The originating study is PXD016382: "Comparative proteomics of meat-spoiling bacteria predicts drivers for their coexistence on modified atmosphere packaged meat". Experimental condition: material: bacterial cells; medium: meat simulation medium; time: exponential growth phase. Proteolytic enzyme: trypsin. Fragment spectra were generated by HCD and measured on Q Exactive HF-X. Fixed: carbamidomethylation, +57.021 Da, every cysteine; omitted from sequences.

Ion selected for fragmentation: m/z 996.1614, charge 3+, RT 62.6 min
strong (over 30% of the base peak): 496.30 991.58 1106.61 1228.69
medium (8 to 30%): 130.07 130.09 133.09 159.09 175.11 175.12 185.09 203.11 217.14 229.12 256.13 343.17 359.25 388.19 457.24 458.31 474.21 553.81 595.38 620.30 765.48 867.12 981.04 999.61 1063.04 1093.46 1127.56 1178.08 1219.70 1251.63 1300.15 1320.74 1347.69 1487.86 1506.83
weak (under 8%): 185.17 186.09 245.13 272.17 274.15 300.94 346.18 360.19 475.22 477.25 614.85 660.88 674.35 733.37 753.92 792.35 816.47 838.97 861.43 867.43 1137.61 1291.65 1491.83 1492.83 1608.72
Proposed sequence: TTANPFTETTDWDWTIDPEGLHVALR
ID confidence: confident
Chemical formula: C134H196N34O44 | Precursor mass error: +16.0 ppm | Intensity explained: 63%
Peaks accounted for: 159.09 immonium W, 175.12 y1, 185.09 b2-18, 186.09 internal AN, 203.11 b2, 217.14 internal PF-28, 229.12 internal ID, 245.13 internal PF, 256.13 b3-18, 274.15 b3, 346.18 internal PFT, 359.25 y3, 360.19 a4, 388.19 b4, 458.31 y4, 496.30 y9^2+, 553.81 y10^2+, 595.38 y5, 660.88 y12^2+, 753.92 y13^2+, 765.48 y7, 991.58 y9, 1063.04 y18^2+, 1106.61 y10, 1127.56 y19^2+, 1178.08 y20^2+, 1219.70 y11, 1300.15 y22^2+, 1320.74 y12, 1506.83 y13